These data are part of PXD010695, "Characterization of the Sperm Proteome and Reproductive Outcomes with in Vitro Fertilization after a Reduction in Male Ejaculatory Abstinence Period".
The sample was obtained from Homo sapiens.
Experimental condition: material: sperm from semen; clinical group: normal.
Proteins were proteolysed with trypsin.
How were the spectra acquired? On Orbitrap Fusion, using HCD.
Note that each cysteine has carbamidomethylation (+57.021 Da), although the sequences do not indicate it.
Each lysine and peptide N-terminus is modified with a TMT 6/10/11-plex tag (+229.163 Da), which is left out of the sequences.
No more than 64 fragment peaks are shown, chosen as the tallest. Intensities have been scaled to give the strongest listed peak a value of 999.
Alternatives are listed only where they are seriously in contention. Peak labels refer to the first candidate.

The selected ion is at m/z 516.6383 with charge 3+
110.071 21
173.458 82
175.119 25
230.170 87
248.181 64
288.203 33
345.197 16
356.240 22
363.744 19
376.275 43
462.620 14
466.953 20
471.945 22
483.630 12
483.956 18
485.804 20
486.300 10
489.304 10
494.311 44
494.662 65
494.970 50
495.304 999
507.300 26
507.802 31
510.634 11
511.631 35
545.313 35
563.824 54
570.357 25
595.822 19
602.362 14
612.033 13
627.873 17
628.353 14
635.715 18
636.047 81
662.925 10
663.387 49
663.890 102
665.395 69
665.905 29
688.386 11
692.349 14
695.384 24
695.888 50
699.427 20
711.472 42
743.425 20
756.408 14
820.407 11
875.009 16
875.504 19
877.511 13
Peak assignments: y1 at 376.275, y8++ at 602.362, b1 at 345.197, b3 at 545.313, b4 at 692.349, b5 at 820.407, y4-NH3 at 711.472, y4-NH3++ at 356.240, y8-CH4SO++ at 570.357, b4-CH4SO at 628.353, b5-CH4SO at 756.408, parent-CH4SO+++ at 495.304, parent-H2O+++ at 510.634, cleaved tag at 230.170
Match: DSLM[+15.9949]QPVRK
Assignment confidence: 90%
Could also be: nothing close
Modified residues: oxidation on M4 | Elemental formula: C61[13C]8H120N16[15N]2O19S | Monoisotopic mass: 1546.8907 Da | Error: +1.5 ppm | Protein match: Vacuolar protein sorting-associated protein 4A (VPS4A, Q9UN37) | Protein positions: 340-348 | Protein's organism: Homo sapiens | Neutral mass: 1546.893 Da